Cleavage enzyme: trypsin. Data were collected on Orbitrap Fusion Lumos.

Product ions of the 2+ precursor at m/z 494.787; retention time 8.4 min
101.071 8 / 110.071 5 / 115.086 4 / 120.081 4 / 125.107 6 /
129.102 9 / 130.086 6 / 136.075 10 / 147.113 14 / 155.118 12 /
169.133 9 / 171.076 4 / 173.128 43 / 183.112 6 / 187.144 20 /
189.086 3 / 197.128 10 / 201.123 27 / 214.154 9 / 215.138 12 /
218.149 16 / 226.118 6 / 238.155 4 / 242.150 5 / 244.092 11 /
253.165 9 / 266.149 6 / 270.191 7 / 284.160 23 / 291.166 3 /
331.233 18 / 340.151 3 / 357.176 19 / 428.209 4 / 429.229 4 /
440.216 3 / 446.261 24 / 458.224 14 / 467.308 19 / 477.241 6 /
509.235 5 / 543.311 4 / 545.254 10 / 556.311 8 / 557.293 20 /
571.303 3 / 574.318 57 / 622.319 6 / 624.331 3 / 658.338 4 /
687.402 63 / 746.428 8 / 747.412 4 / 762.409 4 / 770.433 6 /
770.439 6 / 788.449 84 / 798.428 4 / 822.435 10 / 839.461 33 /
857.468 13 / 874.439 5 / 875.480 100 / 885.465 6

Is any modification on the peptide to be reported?
No modification to report.

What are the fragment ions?
* 101.071 = Q immonium
* 129.102 = y1-18
* 130.086 = y1-17
* 147.113 = y1
* 171.076 = int ST-18
* 173.128 = a2
* 183.112 = b2-18
* 187.144 = int TL-28
* 189.086 = int ST
* 197.128 = int TL-18
* 201.123 = b2
* 214.154 = int LQ-28
* 215.138 = int TL
* 218.149 = y2
* 242.150 = int LQ
* 244.092 = int QD
* 284.160 = b3-18
* 331.233 = y3
* 357.176 = int LQD
* 429.229 = y4-17
* 446.261 = y4
* 458.224 = int TLQD
* 543.311 = b5
* 556.311 = y5-18
* 557.293 = y5-17
* 574.318 = y5
* 658.338 = b6
* 687.402 = y6
* 770.439 = y7-18
* 788.449 = y7
* 857.468 = y8-18
* 875.480 = y8

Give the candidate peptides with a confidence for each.
LSTLQDIAK
ID confidence: almost certain

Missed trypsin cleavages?
No site was missed.

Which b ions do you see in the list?
b2, b5 and b6.

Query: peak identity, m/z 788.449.
mz=788.449; ion=y7; description=the last 7 residues (TLQDIAK), charge 1+